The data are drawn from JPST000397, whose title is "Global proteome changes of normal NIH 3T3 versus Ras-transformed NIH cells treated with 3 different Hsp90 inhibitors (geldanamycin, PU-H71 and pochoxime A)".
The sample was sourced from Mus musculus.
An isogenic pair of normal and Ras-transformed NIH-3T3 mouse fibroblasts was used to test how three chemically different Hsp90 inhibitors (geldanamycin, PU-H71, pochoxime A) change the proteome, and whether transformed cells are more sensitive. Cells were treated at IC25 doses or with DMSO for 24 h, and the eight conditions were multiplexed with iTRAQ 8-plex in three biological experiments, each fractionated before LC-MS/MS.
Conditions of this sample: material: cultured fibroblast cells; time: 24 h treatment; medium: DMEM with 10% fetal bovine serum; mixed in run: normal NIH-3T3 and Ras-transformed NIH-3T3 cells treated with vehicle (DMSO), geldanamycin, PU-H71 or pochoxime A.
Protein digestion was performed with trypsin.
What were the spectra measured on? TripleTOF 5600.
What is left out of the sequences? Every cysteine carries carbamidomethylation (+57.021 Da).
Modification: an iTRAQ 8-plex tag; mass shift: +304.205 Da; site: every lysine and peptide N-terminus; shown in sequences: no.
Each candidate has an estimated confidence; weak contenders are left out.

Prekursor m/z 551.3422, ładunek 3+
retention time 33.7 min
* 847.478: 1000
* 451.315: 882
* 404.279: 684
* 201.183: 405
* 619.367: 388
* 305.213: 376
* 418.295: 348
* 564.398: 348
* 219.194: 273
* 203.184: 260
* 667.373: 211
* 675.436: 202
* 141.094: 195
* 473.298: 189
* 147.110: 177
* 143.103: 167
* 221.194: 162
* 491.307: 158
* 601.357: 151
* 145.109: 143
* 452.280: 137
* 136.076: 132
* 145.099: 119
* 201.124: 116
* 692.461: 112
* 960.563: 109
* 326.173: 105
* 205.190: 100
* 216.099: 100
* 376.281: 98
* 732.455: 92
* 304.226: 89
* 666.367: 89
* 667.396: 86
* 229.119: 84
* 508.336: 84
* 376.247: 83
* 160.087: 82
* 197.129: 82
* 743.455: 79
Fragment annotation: 451.315 = y1 +K; 564.398 = y2 +I; 692.461 = y3 +Q; 404.279 = b1 +V; 491.307 = b2 +S; 619.367 = b3 +Q; 732.455 = b4 +L; 847.478 = b5 +D; 960.563 = b6 +I; 675.436 = y3-NH3; 452.280 = y5-NH3(2+); 473.298 = b2-H2O; 601.357 = b3-H2O; 376.281 = a1; 229.119 = internal LD; 305.213 = whole tag
Proposed sequence: VSQLDIQIK (secure, 99%)
Chemical formula: C60[13C]14H130N18[15N]2O21 | Cleavages seen: 8 of 8 | Source protein: Early endosome antigen 1 (Eea1, Q8BL66) | Position in protein: 637-645 | Taxon: Mus musculus